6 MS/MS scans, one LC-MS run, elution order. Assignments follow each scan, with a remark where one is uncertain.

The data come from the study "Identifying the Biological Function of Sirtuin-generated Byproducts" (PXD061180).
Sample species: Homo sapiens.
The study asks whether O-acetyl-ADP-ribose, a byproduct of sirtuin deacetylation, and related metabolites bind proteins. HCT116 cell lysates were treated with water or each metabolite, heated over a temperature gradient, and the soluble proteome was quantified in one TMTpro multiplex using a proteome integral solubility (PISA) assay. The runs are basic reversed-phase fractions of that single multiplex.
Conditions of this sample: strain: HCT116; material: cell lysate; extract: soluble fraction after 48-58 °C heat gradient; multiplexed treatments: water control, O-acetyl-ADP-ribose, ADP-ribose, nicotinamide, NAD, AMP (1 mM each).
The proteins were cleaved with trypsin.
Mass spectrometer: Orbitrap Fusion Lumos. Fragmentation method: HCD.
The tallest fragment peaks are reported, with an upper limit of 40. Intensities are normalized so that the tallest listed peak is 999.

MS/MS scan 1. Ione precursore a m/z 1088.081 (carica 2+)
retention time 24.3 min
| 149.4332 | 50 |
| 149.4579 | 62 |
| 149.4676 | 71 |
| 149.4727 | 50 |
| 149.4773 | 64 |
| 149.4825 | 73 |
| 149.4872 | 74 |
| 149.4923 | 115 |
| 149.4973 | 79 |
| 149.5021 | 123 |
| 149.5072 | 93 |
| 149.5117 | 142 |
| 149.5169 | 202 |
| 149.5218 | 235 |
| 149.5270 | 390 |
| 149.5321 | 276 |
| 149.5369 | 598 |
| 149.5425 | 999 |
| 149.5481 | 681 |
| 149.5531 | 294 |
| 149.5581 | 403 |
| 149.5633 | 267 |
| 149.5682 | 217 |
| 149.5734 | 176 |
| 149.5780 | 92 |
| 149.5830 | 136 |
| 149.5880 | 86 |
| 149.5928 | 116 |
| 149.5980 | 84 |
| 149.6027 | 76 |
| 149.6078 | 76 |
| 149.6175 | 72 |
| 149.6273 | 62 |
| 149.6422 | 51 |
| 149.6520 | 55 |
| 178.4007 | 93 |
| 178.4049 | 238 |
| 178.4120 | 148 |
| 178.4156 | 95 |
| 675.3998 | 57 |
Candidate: [TMTpro]-AEGIHTGQFVYC[Carbamidomethyl]GK[TMTpro]
P(correct): 60%
Not ruled out: other [40%]
Peak identities: 675.3998 -> b4+

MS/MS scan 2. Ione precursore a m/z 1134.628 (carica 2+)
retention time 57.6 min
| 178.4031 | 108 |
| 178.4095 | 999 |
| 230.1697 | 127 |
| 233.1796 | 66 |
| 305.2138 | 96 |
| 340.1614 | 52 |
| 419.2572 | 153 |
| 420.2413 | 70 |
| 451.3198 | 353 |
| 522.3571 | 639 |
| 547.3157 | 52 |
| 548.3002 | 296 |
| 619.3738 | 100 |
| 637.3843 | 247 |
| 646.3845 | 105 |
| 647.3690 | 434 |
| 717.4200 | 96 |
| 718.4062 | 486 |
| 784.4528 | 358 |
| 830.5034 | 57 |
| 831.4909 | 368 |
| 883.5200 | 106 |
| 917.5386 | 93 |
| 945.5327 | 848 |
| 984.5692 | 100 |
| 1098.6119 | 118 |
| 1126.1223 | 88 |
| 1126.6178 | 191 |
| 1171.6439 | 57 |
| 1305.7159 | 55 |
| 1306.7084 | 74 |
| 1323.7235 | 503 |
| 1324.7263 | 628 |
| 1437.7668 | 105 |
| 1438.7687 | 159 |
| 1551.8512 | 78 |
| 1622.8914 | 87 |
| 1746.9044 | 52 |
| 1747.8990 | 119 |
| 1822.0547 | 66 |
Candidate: [TMTpro]-NQ[Deamidated]VALNPQNTVFDAK[TMTpro]
P(correct): 75%
Not ruled out: [TMTpro]-N[Deamidated]QVALNPQNTVFDAK[TMTpro] [25%]
The doubt is over which residue is modified.
Peak identities (best match): 945.5327 -> b6+, 522.3571 -> y2+, 1324.7263 -> y9+ M+1, 1323.7235 -> y9+, 718.4062 -> b4+, 647.3690 -> b3+, 831.4909 -> b5+, 784.4528 -> y4+, 451.3198 -> y1+, 548.3002 -> b2+, 637.3843 -> y3+, 1126.6178 -> precursor-NH3++ M+1, 1438.7687 -> y10+ M+1, 419.2572 -> b1+, 1098.6119 -> y7+, 883.5200 -> y5+, 1437.7668 -> y10+, 619.3738 -> a3+, 984.5692 -> y6+, 305.2138 -> intact tag, 917.5386 -> a6+, 1126.1223 -> precursor-NH3++, 1306.7084 -> y9-NH3+, 1305.7159 -> y9-H2O+, 340.1614 -> int. NPQ, 1746.9044 -> b13+

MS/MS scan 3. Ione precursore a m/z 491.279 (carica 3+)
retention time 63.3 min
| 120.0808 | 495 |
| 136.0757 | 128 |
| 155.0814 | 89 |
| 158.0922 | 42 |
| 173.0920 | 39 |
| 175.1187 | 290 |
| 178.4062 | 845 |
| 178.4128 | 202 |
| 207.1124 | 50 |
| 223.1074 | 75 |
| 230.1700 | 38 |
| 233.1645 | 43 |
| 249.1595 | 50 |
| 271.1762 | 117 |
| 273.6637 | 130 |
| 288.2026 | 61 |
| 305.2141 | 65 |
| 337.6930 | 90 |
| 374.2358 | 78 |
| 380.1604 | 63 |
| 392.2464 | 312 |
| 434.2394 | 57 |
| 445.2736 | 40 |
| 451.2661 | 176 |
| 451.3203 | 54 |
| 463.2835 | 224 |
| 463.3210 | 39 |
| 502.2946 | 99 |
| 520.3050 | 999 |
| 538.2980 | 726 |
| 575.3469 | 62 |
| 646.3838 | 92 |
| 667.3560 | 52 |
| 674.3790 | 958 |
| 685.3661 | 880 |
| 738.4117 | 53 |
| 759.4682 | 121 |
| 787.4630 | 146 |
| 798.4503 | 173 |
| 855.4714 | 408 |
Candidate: [TMTpro]-SAGPGLFSYIR
P(correct): 99%
Calculated monoisotopic mass: 1470.8156 Da
Peak identities: 520.3050 -> b3+, 674.3790 -> b5+, 685.3661 -> y5+, 538.2980 -> y4+, 120.0808 -> F immonium, 855.4714 -> y7+, 392.2464 -> b1+, 175.1187 -> y1+, 463.2835 -> b2+, 451.2661 -> y3+, 798.4503 -> y6+, 787.4630 -> b6+, 136.0757 -> Y immonium, 759.4682 -> a6+, 271.1762 -> y2-NH3+, 502.2946 -> b3-H2O+, 646.3838 -> a5+, 155.0814 -> int. GP, 305.2141 -> intact tag, 288.2026 -> y2+, 434.2394 -> y3-NH3+, 667.3560 -> y5-H2O+, 158.0922 -> y1-NH3+, 445.2736 -> b2-H2O+

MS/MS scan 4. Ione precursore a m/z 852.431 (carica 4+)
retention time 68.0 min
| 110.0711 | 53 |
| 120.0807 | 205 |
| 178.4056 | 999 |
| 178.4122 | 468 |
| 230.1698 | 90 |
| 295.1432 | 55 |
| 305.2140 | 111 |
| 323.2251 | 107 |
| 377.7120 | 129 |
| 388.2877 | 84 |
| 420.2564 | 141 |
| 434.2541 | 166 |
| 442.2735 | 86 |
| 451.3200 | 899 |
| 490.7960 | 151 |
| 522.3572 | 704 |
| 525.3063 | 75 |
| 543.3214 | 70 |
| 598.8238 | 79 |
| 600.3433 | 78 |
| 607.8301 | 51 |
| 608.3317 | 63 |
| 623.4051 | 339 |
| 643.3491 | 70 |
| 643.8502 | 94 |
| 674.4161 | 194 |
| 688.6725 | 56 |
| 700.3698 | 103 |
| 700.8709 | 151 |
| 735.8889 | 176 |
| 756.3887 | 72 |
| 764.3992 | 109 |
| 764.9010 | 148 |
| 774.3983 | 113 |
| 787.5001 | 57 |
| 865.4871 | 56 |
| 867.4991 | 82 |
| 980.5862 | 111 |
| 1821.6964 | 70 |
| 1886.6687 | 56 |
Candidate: [TMTpro]-HTGPGILSM[Oxidation]ANAGPNTNGSQFFIC[Trioxidation]TAK[TMTpro]
P(correct): 90%
Calculated monoisotopic mass: 3405.6943 Da
Peak identities: 451.3200 -> y1+, 522.3572 -> y2+, 623.4051 -> y3+, 120.0807 -> F immonium, 735.8889 -> b12++, 434.2541 -> b6++, 490.7960 -> b7++, 700.8709 -> b11++ M+1, 764.9010 -> b13++ M+1, 377.7120 -> b5++, 774.3983 -> y4+, 305.2140 -> intact tag, 980.5862 -> b7+, 764.3992 -> b13++, 700.3698 -> b11++, 643.8502 -> b10++ M+1, 442.2735 -> b1+, 867.4991 -> b6+, 598.8238 -> b9-H2O++, 600.3433 -> b3+, 525.3063 -> b2-H2O+, 756.3887 -> y4-H2O+, 543.3214 -> b2+, 643.3491 -> b10++, 608.3317 -> b9++ M+1, 295.1432 -> int. FF, 110.0711 -> H immonium, 607.8301 -> b9++

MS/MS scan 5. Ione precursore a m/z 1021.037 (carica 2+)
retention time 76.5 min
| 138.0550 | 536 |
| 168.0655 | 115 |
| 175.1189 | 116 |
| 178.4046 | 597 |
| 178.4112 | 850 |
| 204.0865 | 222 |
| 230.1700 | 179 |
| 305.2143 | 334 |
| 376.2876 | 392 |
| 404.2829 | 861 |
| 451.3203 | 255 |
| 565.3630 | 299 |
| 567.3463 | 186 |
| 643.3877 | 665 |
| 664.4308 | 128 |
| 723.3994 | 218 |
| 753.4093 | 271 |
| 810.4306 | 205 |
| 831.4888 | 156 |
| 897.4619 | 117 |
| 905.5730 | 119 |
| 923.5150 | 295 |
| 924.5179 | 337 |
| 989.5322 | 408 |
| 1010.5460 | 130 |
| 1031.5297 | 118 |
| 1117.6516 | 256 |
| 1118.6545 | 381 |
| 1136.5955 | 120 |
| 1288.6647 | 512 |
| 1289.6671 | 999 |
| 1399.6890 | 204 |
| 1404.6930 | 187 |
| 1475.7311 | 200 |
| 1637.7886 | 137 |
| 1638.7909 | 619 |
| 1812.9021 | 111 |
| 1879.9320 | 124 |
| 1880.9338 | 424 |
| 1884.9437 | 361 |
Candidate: [TMTpro]-VYADGSIC[Carbamidomethyl]LDILQNR
P(correct): 99%
Calculated monoisotopic mass: 2040.0635 Da
Peak identities: 404.2829 -> b1+, 643.3877 -> y5+, 1288.6647 -> y11+, 376.2876 -> a1+, 305.2143 -> intact tag, 753.4093 -> b4+, 810.4306 -> b5+, 567.3463 -> b2+, 1637.7886 -> y14+, 1010.5460 -> b7+, 1031.5297 -> y8+, 897.4619 -> b6+, 175.1189 -> y1+

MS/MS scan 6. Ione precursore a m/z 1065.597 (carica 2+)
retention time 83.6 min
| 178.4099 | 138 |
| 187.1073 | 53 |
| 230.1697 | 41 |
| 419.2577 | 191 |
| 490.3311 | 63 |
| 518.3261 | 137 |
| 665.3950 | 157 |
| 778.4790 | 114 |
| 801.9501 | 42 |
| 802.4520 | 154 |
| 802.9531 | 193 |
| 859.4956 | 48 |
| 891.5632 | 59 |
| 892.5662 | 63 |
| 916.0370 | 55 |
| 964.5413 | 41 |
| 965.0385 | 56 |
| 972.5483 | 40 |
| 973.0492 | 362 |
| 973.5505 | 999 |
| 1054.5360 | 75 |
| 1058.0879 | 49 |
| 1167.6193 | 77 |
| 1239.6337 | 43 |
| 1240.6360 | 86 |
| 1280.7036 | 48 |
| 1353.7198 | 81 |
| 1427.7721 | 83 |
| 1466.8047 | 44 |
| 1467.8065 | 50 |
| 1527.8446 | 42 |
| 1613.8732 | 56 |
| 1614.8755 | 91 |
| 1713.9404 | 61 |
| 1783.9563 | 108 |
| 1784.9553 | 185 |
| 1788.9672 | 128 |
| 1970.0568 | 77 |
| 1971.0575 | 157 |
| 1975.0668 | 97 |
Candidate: [TMTpro]-NVFIIGATNRPDIIDPA
P(correct): 85%
Not ruled out: other [15%]
Calculated monoisotopic mass: 2129.1805 Da
Peak identities: 419.2577 -> b1+, 665.3950 -> b3+, 518.3261 -> b2+, 778.4790 -> b4+, 892.5662 -> b5+ M+1, 490.3311 -> a2+, 891.5632 -> b5+, 187.1073 -> y2+, 1239.6337 -> y12+, 801.9501 -> b12++, 972.5483 -> b15++